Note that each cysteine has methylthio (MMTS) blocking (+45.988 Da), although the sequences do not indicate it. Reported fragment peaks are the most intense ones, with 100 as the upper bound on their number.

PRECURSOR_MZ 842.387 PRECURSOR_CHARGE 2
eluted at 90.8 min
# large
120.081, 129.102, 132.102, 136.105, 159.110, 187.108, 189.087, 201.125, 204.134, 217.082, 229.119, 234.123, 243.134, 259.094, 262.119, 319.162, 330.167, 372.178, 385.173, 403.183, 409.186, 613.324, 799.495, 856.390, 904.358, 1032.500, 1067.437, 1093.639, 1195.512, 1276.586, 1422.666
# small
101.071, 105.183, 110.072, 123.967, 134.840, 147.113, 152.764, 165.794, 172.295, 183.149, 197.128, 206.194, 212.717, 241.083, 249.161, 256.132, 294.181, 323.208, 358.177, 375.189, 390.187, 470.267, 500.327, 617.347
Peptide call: NFFENHDYKVEEI
Confidence in the match: 99%
PTMs: none; Molecular formula: C77H106N18O25; Share of listed intensity explained: 46%; Precursor neutral mass: 1682.759 Da; Order not fixed by the main ion series: N1-F2, E4-N5, H6-D7
Peak labels:
132.102: y1 +I
390.187: y3 +EE
617.347: y5 +KV
1032.500: y8 +HDY
1422.666: y11 +FEN
262.119: b2 +NF
409.186: b3 +F
904.358: b7
1067.437: b8 +Y
1195.512: b9 +K
243.134: y2-H2O
372.178: y3-H2O
1276.586: b10-H2O
234.123: a2
201.125: internal-VE-CO
229.119: internal-VE
241.083: internal-EE-H2O
259.094: internal-EE
110.072: immonium H
120.081: immonium F

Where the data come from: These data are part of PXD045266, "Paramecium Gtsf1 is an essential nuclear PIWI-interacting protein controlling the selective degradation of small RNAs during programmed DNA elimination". The sample was obtained from Paramecium triaurelia. enzyme=trypsin. Instrument | LTQ Orbitrap Elite.